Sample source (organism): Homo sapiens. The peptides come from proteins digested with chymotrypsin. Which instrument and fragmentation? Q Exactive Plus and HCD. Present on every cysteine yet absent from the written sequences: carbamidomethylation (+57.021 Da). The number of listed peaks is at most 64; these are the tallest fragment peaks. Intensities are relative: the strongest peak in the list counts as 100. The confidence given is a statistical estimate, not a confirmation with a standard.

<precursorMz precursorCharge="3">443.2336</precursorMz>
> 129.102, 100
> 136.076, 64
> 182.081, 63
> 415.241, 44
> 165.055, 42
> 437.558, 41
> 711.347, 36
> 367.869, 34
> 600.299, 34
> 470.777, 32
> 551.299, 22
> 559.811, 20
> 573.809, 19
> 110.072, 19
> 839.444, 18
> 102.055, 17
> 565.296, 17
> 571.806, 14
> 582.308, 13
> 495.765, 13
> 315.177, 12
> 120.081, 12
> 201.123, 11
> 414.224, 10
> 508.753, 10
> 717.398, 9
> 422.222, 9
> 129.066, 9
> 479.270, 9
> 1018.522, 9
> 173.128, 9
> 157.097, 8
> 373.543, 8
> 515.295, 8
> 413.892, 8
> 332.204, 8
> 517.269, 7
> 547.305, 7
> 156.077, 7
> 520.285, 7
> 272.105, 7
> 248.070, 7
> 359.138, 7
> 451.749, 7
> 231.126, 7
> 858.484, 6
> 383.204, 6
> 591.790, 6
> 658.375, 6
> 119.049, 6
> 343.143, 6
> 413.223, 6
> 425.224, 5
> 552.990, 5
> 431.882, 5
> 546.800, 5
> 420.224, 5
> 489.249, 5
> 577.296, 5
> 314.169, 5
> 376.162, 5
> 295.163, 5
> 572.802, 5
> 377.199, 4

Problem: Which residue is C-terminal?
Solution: Tyrosine, i.e. Y.

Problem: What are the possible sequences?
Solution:
#1 KCSIKERMLY [99%]

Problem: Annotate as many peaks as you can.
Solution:
182.081 → y1+
295.163 → y2+
582.308 → y4+
711.347 → y5+
839.444 → y6+
420.224 → y6++
520.285 → y8++
600.299 → y9++
376.162 → b3+
489.249 → b4+
451.749 → b7++
517.269 → b8++
573.809 → b9++
591.790 → y9-NH3++
272.105 → b2-NH3+
359.138 → b3-NH3+
508.753 → b8-NH3++
565.296 → b9-NH3++
437.558 → parent-NH3+++
102.055 → immonium E
136.076 → immonium Y

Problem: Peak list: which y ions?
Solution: y1, y2, y4, y5, y6, y8 and y9.